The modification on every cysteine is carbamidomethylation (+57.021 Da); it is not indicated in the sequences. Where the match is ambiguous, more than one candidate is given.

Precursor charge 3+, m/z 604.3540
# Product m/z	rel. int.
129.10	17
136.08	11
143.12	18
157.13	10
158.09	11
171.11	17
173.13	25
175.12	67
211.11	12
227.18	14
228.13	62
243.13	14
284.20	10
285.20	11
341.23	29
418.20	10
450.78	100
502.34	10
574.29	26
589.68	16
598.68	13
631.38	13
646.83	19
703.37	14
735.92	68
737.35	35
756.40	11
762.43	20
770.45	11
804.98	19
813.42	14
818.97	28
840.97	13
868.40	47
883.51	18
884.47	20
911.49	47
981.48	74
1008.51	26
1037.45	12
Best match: LARPTTAAELRETLLR - very likely
Molecular formula: C78H139N25O24 | Monoisotopic mass: 1810.0425 Da | Error: -1.3 ppm | Intensity explained: 43% | Bonds covered: 6 of 15 | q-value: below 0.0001 | Source protein: Phosphoribosylformylglycinamidine synthase subunit PurL (purL, Q0RB35) | Taxon: Frankia alni | Order not shown by the fragments: L1-R3, P4-E9, L10-R11, T13-L14
Matched peaks: 157.13 [a2+], 158.09 [y1-NH3+], 175.12 [y1+], 227.18 [int(LL)], 243.13 [int(EL)], 450.78 [y7++], 502.34 [y4+], 598.68 [prec-NH3+++], 631.38 [y5+], 735.92 [y13++], 762.43 [b14++], 770.45 [y6-NH3+], 818.97 [b15++], 840.97 [y15-NH3++], 911.49 [b9+]

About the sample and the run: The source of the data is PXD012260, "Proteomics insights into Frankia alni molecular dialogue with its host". This one is from Frankia alni ACN14a. The sample: strain: ACN14a. The sample was digested using trypsin. The instrument in this experiment was Q Exactive.